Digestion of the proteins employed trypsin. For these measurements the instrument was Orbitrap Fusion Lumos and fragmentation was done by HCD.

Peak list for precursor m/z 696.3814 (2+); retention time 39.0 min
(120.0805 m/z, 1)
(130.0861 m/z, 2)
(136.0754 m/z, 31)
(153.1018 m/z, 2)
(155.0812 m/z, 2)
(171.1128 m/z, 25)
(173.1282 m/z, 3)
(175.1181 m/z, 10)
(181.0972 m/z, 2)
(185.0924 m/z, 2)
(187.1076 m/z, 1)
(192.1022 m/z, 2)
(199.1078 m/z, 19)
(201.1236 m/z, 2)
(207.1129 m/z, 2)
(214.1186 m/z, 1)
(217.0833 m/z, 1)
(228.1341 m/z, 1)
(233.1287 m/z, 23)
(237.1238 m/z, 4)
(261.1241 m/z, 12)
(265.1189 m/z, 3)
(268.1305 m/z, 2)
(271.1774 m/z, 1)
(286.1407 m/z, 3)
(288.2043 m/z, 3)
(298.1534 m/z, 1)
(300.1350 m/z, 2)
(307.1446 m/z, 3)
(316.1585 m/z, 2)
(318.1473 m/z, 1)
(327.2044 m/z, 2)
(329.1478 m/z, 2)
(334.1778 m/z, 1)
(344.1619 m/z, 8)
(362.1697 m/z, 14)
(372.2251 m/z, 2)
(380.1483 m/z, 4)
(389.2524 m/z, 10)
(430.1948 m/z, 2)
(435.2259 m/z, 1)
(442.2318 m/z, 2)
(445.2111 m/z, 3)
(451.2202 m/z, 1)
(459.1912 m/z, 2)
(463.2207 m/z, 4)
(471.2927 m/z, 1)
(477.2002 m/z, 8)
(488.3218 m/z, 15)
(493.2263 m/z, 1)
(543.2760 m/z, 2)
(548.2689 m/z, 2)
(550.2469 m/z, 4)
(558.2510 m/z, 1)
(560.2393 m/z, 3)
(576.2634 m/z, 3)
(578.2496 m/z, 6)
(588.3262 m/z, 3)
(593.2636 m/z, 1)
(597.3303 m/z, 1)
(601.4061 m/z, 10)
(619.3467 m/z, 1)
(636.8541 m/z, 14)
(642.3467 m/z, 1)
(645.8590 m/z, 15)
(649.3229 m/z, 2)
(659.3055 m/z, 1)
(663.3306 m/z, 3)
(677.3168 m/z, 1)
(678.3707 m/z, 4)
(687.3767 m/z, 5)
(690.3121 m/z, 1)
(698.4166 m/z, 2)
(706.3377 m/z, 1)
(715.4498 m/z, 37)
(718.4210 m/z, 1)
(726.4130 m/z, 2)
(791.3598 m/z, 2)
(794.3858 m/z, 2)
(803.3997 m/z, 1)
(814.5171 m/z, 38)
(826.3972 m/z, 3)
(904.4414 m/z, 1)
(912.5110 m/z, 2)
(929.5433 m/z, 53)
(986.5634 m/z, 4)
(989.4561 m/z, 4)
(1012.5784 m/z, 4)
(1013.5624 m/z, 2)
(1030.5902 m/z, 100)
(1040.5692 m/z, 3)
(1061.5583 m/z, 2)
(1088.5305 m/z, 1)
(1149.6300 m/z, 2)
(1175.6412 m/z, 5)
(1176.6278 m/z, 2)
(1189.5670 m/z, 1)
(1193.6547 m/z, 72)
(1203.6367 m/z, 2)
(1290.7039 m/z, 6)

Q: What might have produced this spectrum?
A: TPYTDVNIVTIR, probability 0.99

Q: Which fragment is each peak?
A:
136.0754	Y immonium
171.1128	a2
173.1282	internal VT-CO
175.1181	y1
181.0972	b2-H2O
199.1078	b2
201.1236	internal VT
214.1186	internal VN
217.0833	internal TD
228.1341	internal NI
233.1287	internal PY-CO
237.1238	internal YT-CO
261.1241	internal PY
265.1189	internal YT
271.1774	y2-NH3
288.2043	y2
327.2044	internal VNI
329.1478	internal DVN
334.1778	a3
344.1619	b3-H2O
362.1697	b3
372.2251	y3-NH3
380.1483	internal YTD
389.2524	y3
430.1948	internal TDVN
435.2259	a4
442.2318	internal DVNI
445.2111	b4-H2O
463.2207	b4
471.2927	y4-NH3
477.2002	internal PYTD
488.3218	y4
560.2393	b5-H2O
578.2496	b5
588.3262	y10-H2O^2+
597.3303	y10^2+
601.4061	y5
636.8541	y11-H2O^2+
645.8590	y11^2+
649.3229	a6
659.3055	b6-H2O
677.3168	b6
687.3767	p-H2O^2+
690.3121	internal PYTDVN
698.4166	y6-NH3
715.4498	y6
791.3598	b7
814.5171	y7
904.4414	b8
912.5110	y8-NH3
929.5433	y8
1012.5784	y9-H2O
1013.5624	y9-NH3
1030.5902	y9
1175.6412	y10-H2O
1176.6278	y10-NH3
1193.6547	y10
1290.7039	y11